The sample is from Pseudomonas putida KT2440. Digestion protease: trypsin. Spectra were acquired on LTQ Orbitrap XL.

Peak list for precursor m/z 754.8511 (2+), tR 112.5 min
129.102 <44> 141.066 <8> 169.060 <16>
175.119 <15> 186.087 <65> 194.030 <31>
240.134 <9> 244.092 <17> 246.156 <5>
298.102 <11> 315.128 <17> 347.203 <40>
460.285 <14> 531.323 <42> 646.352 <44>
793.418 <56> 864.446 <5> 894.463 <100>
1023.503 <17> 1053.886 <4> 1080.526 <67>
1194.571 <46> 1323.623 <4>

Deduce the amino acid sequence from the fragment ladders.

Precursor neutral mass is 1507.688 Da (m/z 754.8511, charge state 2+).

Series: y; read from: C-terminus; start: water plus a proton (19.018):
y1 175.119: +156.101 = R
y2 246.156: +71.037 = A
y3 347.203: +101.047 = T
y4 460.285: +113.082 = L/I
y5 531.323: +71.038 = A
y6 646.352: +115.029 = D
y7 793.418: +147.066 = F
y8 894.463: +101.045 = T
y9 1023.503: +129.040 = E
y10 1080.526: +57.023 = G
y11 1194.571: +114.045 = N
y12 1323.623: +129.052 = E
What remains between the final y ion and the whole peptide (MH+)? 185.07 = possibly A + N, or G + Q

The b ions, taken from the N-terminus, build up from a proton (1.007):
b2 186.087: +185.080 = possibly A + N, or G + Q
b3 315.128: +129.041 = E

Together the steps give <gap 185.080>ENGETFDALTAR, with each open stretch written as its mass. Mass does not tell L from I, so L stands for either.

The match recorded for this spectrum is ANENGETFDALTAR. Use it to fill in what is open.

185.080: AN, 185.080 by calculation
Whole peptide: calculated 1507.690 Da, measured 1507.688.

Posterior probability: 99%
Peak annotations: 175.119 y(1) +R, 246.156 y(2) +A, 347.203 y(3) +T, 460.285 y(4) +L, 531.323 y(5) +A, 646.352 y(6) +D, 793.418 y(7) +F, 894.463 y(8) +T, 1023.503 y(9) +E, 1080.526 y(10) +G, 1194.571 y(11) +N, 1323.623 y(12) +E, 186.087 b(2) +AN, 315.128 b(3) +E, 169.060 b(2)-NH3, 298.102 b(3)-NH3, 244.092 NE internal